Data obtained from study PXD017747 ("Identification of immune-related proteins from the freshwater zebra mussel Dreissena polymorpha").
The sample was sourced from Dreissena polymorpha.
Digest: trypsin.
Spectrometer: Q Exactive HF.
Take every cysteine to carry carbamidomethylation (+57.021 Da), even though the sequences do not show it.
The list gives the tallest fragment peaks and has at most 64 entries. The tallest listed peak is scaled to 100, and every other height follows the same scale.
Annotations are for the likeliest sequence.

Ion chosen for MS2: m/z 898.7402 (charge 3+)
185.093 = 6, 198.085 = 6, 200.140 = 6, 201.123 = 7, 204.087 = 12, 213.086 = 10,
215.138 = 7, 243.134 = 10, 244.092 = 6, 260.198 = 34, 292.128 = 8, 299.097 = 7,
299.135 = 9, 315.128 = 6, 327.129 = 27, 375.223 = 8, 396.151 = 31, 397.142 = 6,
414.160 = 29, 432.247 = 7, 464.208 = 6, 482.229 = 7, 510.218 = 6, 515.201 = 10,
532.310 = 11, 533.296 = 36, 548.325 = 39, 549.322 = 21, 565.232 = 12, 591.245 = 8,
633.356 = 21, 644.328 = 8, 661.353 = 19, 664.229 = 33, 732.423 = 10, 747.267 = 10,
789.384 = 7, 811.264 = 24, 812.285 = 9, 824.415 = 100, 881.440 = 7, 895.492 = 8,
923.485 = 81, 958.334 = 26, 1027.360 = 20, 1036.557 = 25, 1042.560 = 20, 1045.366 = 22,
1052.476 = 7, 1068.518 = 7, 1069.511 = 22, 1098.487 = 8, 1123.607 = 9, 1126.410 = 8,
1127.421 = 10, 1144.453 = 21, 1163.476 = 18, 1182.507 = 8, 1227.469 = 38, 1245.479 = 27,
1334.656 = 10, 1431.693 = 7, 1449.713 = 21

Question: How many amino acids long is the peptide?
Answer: The peptide is 25 residues long.

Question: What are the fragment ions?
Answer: 260.20 (y2 +LK), 375.22 (y3 +D), 533.30 (y5 +SA), 661.35 (y6 +Q), 824.42 (y7 +Y), 923.49 (y8 +V), 1036.56 (y9 +L), 1123.61 (y10 +S), 1449.71 (y13 +PDN), 664.23 (b7), 811.26 (b8 +M(ox)), 958.33 (b9 +F), 1045.37 (b10 +S), 1144.45 (b11 +V), 1245.48 (b12 +T), 644.33 (y6-NH3), 1334.66 (y12-H2O), 1431.69 (y13-H2O), 747.27 (b8-CH4SO), 1027.36 (b10-H2O), 1126.41 (b11-H2O), 1127.42 (b11-NH3), 1227.47 (b12-H2O), 185.09 (internal-PD-CO), 201.12 (internal-VT), 213.09 (internal-PD), 244.09 (internal-GGE), 292.13 (internal-YQ), 327.13 (internal-PDN), 414.16 (internal-PDNS)

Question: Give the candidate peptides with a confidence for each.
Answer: (pyro)-QDGGGEHM(ox)FSVTPDNSLVYQSADLK (prob. 99%)

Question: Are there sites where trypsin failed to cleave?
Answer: Zero.

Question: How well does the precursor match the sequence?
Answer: The m/z calculates to 898.7378, so the error is +2.7 ppm.